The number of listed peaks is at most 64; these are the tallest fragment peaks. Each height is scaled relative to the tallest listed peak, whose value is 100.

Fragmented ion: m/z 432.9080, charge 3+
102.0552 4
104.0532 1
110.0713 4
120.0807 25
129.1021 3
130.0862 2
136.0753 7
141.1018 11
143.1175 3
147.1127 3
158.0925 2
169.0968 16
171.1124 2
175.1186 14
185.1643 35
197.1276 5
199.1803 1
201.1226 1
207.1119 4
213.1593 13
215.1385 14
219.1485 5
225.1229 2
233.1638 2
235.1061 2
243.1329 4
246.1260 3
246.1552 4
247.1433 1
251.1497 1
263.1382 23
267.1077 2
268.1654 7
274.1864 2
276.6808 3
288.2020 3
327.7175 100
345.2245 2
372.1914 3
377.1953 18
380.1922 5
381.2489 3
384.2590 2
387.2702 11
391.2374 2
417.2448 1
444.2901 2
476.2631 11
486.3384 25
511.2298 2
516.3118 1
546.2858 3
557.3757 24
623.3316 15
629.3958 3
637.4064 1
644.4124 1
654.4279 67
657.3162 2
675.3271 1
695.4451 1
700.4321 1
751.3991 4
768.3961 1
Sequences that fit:
#1 C[Carbamidomethyl]LIEHSIVGIR: 0.90
PTMs: carbamidomethylation on C1; Mass error: +0.1 ppm; Bonds covered: 7 of 10
What each peak is:
175.1186 → y1
288.2020 → y2
345.2245 → y3
444.2901 → y4
557.3757 → y5
644.4124 → y6
391.2374 → y7++
158.0925 → y1-NH3
246.1260 → a2
102.0552 → immonium E
110.0713 → immonium H

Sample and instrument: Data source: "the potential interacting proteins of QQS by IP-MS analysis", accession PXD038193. Sample source (organism): Arabidopsis thaliana. Proteins were digested with trypsin. Run on LTQ, fragmented with HCD.